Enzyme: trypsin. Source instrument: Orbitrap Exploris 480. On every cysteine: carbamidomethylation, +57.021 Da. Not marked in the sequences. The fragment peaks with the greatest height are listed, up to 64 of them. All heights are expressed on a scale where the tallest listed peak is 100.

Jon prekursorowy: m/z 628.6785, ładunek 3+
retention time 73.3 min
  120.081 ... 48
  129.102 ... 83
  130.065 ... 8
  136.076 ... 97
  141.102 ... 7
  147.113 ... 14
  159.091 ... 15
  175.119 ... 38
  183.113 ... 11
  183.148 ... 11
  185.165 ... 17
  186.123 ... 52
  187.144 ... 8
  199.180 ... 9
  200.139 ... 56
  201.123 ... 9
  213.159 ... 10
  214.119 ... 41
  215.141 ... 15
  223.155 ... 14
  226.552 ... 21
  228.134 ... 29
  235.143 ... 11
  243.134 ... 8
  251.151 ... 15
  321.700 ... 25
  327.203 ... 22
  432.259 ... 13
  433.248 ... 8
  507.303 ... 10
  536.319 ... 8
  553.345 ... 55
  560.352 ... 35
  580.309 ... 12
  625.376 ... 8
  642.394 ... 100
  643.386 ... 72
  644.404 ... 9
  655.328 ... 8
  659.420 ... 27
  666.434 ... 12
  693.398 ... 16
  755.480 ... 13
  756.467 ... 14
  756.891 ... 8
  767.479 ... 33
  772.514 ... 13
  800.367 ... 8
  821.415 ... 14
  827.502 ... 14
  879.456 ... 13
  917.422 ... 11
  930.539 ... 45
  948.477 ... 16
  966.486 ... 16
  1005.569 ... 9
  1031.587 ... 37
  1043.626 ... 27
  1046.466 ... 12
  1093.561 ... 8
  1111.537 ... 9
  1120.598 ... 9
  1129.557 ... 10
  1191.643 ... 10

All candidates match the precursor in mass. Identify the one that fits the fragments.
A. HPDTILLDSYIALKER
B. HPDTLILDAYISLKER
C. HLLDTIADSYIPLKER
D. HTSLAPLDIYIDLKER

HLLDTIADSYIPLKER, choice C. Per candidate, the matched b and y ions number 2 for A, 2 for B, 14 for C and 2 for D.

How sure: 99%
Explained peaks: y1 = 175.12, y3 = 432.26, y5 = 642.39, y5^2 = 321.70, y6 = 755.48, y8 = 1005.57, y9 = 1120.60, y10 = 1191.64, b2 = 251.15, b5 = 580.31, b6 = 693.40, b8 = 879.46, b9 = 966.49, b10 = 1129.56, y5-NH3 = 625.38, b9-H2O = 948.48, b10-H2O = 1111.54, a2 = 223.16, imm Y = 136.08